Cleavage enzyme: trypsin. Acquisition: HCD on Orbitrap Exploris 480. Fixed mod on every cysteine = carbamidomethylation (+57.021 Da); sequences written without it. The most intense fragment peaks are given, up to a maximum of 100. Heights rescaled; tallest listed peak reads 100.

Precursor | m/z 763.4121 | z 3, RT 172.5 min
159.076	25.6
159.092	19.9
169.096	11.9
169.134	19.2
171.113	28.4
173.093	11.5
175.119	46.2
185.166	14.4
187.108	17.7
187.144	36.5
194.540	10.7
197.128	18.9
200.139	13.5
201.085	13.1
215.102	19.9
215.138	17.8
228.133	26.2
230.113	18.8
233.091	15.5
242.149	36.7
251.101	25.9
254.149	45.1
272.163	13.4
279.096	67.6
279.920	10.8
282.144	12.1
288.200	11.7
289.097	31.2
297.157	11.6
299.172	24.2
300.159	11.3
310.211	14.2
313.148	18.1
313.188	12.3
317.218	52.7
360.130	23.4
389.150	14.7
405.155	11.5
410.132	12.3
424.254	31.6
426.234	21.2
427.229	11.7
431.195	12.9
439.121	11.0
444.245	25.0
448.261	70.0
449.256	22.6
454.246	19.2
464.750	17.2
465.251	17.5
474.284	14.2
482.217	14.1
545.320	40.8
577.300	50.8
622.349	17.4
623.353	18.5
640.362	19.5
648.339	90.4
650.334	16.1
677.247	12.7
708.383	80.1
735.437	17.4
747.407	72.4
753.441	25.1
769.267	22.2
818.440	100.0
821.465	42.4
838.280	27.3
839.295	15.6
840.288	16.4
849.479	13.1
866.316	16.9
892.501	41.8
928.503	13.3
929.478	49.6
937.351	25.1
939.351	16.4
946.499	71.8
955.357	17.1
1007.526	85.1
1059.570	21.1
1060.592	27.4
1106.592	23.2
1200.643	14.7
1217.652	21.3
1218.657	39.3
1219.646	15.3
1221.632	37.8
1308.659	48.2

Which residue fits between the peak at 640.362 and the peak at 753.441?
Difference 113.079, in line with leucine or isoleucine (L/I) (residue mass 113.084).

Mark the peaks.
immonium W (159.092) | y1 (175.119) | b2 (230.113) | y2 (288.200) | internal LPV (310.211) | b3-H2O (313.148) | internal PVLN (424.254) | b4-H2O (426.234) | b4 (444.245) | y3 (474.284) | y4 (545.320) | b6-H2O (622.349) | b6 (640.362) | y5 (708.383) | b7-H2O (735.437) | b7 (753.441) | y6 (821.465) | b8-H2O (849.479) | y7 (892.501) | y8 (1007.526) | y9 (1106.592) | y10 (1221.632) | y11 (1308.659)

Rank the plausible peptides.
QTTLPVLNLSDVDAIYAWIR
Reliability: 99%
Apparently also in the isolation window: YDMCGAASVLGTIQAVAEMGLK, 3+, precursor 762.37. Ions: b2 (279.096) | y3 (317.218) | y4 (448.261) | y5 (577.300) | y6 (648.339) | y7 (747.407) | b7 (769.267) | y8 (818.440) | y9 (946.499) | b9 (955.357) | y12 (1217.652)